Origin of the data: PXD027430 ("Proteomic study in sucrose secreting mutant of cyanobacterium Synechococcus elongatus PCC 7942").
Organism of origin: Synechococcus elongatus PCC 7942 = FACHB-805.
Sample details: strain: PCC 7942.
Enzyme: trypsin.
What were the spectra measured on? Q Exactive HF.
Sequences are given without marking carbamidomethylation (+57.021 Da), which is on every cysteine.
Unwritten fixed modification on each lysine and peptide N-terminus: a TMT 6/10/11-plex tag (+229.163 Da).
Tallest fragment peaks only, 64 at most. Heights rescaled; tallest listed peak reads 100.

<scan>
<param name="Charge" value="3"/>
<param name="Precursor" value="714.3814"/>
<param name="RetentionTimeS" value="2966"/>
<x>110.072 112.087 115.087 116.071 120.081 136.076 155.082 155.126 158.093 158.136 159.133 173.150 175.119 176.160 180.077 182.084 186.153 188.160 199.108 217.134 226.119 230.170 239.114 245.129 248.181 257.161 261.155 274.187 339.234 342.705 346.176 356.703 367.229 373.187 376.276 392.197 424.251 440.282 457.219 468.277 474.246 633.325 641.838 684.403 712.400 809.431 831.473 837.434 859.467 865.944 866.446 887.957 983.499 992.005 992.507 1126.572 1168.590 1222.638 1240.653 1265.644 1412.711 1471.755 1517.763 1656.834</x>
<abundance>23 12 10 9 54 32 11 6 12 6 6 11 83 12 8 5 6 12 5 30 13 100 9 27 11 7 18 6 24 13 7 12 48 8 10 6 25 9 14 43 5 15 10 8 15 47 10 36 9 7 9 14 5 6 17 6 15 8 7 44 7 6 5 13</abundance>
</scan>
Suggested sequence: HTPFFPGYRPQFYVR
Estimated confidence: 99%
Modified residues: only the fixed ones | Error: +0.7 ppm | Explained intensity: 75% | Backbone bonds with an ion: 7 of 14 | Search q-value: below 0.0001 | From protein: Elongation factor Tu (tuf, P33171) | Position in protein: 330-344
Annotated peaks: 110.072 imm H; 112.087 imm R-NH3; 120.081 imm F; 136.076 imm Y; 155.082 internal PG; 158.093 y1-NH3; 175.119 y1; 199.108 internal TP; 217.134 internal PF-CO; 226.119 internal PQ; 230.170 tag ion; 245.129 internal PF; 257.161 y2-NH3; 274.187 y2; 339.234 a1; 346.176 internal TPF; 356.703 b4²⁺; 367.229 b1; 373.187 internal PQF; 392.197 internal PFF; 440.282 a2; 468.277 b2; 474.246 internal PGYR; 633.325 y10-NH3²⁺; 641.838 y10²⁺; 684.403 a4; 712.400 b4; 809.431 y6; 831.473 a5; 837.434 y13²⁺; 859.467 b5; 887.957 y14²⁺; 1168.590 y9-NH3; 1265.644 y10-NH3; 1656.834 y13-NH3